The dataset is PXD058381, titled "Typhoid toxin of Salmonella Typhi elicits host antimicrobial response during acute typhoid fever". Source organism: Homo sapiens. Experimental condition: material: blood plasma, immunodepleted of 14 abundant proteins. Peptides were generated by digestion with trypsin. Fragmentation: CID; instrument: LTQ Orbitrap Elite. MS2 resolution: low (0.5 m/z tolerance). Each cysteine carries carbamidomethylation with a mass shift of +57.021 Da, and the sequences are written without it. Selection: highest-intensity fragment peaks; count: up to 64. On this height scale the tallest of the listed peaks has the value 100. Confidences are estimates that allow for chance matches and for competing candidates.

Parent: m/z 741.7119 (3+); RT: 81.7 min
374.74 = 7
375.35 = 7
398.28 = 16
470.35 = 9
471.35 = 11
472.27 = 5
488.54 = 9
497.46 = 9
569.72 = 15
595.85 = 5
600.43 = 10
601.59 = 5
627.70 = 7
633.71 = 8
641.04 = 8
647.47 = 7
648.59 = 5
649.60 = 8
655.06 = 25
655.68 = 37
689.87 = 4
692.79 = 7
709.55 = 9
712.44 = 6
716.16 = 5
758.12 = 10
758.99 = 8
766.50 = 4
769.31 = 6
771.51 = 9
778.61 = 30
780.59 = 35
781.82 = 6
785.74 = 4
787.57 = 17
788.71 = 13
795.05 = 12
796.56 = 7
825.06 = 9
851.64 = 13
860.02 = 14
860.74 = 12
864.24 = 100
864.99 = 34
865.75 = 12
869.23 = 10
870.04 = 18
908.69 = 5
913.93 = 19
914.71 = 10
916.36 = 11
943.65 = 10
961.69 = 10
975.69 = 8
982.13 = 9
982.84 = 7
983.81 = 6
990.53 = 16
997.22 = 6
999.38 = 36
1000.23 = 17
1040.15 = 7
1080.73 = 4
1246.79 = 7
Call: FLHVPDTFEGHFD[-18.0106]GVPVISK
Estimated probability: 45%
Alternative assignments: FLHVPDTFEGHFDGVPVIS[-18.0106]K (40%)
The peaks do not settle the modification site.
Source protein: Inter-alpha-trypsin inhibitor heavy chain H2 (ITIH2, P19823) | Position in protein: 223-242 | Neutral mass: 2222.114 Da
Ions assigned, assuming the first:
374.74 = 7 = n/a
375.35 = 7 = n/a
398.28 = 16 = b3
470.35 = 9 = n/a
471.35 = 11 = n/a
472.27 = 5 = n/a
488.54 = 9 = n/a
497.46 = 9 = b4
569.72 = 15 = y11++
595.85 = 5 = n/a
600.43 = 10 = n/a
601.59 = 5 = n/a
627.70 = 7 = n/a
633.71 = 8 = n/a
641.04 = 8 = b11++
647.47 = 7 = n/a
648.59 = 5 = n/a
649.60 = 8 = n/a
655.06 = 25 = y18+++
655.68 = 37 = n/a
689.87 = 4 = n/a
692.79 = 7 = n/a
709.55 = 9 = b6
712.44 = 6 = n/a
716.16 = 5 = n/a
758.12 = 10 = y14++
758.99 = 8 = n/a
766.50 = 4 = n/a
769.31 = 6 = n/a
771.51 = 9 = n/a
778.61 = 30 = n/a
780.59 = 35 = n/a
781.82 = 6 = n/a
785.74 = 4 = n/a
787.57 = 17 = n/a
788.71 = 13 = n/a
795.05 = 12 = n/a
796.56 = 7 = y8
825.06 = 9 = n/a
851.64 = 13 = n/a
860.02 = 14 = n/a
860.74 = 12 = n/a
864.24 = 100 = y16++
864.99 = 34 = n/a
865.75 = 12 = n/a
869.23 = 10 = n/a
870.04 = 18 = n/a
908.69 = 5 = n/a
913.93 = 19 = y17++
914.71 = 10 = n/a
916.36 = 11 = n/a
943.65 = 10 = y9
961.69 = 10 = n/a
975.69 = 8 = n/a
982.13 = 9 = y18++
982.84 = 7 = n/a
983.81 = 6 = n/a
990.53 = 16 = n/a
997.22 = 6 = n/a
999.38 = 36 = n/a
1000.23 = 17 = n/a
1040.15 = 7 = n/a
1080.73 = 4 = y10
1246.79 = 7 = n/a